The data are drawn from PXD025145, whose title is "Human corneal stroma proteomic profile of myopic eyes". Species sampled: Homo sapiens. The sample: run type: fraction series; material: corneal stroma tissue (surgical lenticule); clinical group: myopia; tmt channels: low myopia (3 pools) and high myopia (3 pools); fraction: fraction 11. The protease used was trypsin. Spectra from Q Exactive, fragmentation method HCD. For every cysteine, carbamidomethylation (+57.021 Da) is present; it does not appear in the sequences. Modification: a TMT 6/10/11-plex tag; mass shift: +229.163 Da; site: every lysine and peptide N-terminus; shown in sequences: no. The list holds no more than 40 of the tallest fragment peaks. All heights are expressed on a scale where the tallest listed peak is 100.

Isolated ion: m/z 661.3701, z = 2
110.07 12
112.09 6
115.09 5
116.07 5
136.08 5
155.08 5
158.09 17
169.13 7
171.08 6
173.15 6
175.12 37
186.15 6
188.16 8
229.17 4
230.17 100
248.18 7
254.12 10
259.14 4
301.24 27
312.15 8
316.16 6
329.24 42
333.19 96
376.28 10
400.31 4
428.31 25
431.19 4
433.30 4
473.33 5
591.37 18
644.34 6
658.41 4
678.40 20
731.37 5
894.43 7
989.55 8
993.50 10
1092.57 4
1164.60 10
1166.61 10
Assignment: VVYSPVDGTR (99%)
Share of listed intensity explained: 78%
Bond coverage: 6 of 9
Precursor neutral mass: 1320.726 Da
Fragment annotation:
  112.09 imm(R-17)
  136.08 imm(Y)
  158.09 y1-17
  175.12 y1
  230.17 tag ion
  259.14 y2-17
  301.24 a1
  312.15 internal PVD
  316.16 y3-17
  329.24 b1
  333.19 y3
  400.31 a2
  428.31 b2
  431.19 y4-17
  591.37 b3
  644.34 y6
  678.40 b4
  731.37 y7
  894.43 y8
  989.55 b7
  993.50 y9